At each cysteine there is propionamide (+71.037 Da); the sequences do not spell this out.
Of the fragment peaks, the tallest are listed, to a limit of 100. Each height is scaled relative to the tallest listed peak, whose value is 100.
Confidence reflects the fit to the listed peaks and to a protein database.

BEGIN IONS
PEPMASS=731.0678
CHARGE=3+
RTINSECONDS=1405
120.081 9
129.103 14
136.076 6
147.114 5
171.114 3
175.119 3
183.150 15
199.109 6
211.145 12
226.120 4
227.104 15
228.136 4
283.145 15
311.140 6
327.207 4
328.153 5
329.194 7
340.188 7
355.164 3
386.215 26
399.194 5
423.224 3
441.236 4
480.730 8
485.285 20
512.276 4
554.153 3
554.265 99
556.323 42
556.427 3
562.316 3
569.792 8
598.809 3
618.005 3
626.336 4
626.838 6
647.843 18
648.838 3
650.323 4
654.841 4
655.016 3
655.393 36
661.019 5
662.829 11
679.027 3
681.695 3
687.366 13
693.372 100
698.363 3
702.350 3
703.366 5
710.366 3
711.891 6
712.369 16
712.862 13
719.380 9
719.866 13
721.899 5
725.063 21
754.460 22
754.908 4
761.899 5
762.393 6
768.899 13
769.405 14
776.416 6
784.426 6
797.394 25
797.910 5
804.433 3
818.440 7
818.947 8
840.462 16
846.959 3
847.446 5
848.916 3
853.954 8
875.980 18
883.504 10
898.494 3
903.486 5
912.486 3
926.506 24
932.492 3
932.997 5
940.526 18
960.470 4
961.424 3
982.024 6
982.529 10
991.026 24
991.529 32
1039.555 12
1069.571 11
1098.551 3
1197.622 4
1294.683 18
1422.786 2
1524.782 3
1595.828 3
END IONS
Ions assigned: 171.114 (int(VA)) | 175.119 (y1) | 183.150 (a2) | 199.109 (int(PE-CO)) | 211.145 (b2) | 226.120 (int(PQ)) | 227.104 (int(PE)) | 228.136 (int(AVG)) | 328.153 (int(PET)) | 329.194 (y3) | 340.188 (b3) | 355.164 (int(PQE)) | 386.215 (y4) | 423.224 (b4-H2O) | 441.236 (b4) | 485.285 (y5) | 512.276 (b5) | 556.323 (y6) | 618.005 (y18+++) | 626.336 (b11++) | 626.838 (b11++ isotope) | 647.843 (y13++) | 654.841 (b12++) | 655.393 (y7) | 661.019 (y19+++) | 693.372 (y20+++) | 710.366 (b13-H2O++) | 711.891 (y14++) | 725.063 (prec-H2O+++) | 754.460 (y8) | 768.899 (b14++) | 769.405 (b7) | 776.416 (y15++) | 818.440 (b15++) | 818.947 (b15++ isotope) | 840.462 (y16++) | 853.954 (b16++) | 875.980 (y17++) | 883.504 (y9) | 903.486 (b17++) | 926.506 (y18++) | 940.526 (y10) | 982.024 (y19-H2O++) | 982.529 (y19-H2O++ isotope) | 991.026 (y19++) | 991.529 (y19++ isotope) | 1039.555 (y20++) | 1069.571 (y11) | 1197.622 (y12) | 1294.683 (y13) | 1422.786 (y14)
Matches:
1. LPETAKEKPQEGEVVAVGPGR (0.99)
PTMs: none; Molecular formula: C95H159N27O32; Monoisotopic mass: 2190.1644 Da; Matched intensity: 63%; Cleavages seen: 19 of 20; Protein match: Co-chaperonin GroES (groES, A0A1M6E6F8); Position in protein: 27-47; Observed mass: 2190.182 Da; Cleavage: one end was not made by the enzyme

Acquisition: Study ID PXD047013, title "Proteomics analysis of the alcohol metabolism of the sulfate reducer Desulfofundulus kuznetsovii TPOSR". Organism of origin: Desulfofundulus sp. TPOSR. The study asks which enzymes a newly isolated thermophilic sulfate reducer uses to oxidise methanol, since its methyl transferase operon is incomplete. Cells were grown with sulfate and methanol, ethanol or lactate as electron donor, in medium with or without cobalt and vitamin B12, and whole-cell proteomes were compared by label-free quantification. The sample: strain: TPOSR (DSM 110707); genome: GCF_011393055.1; material: cells; treatment: lactate (20 mM) as electron donor; time: mid-exponential phase. The digestion used trypsin. MS/MS on Orbitrap Exploris 480, fragmentation by HCD.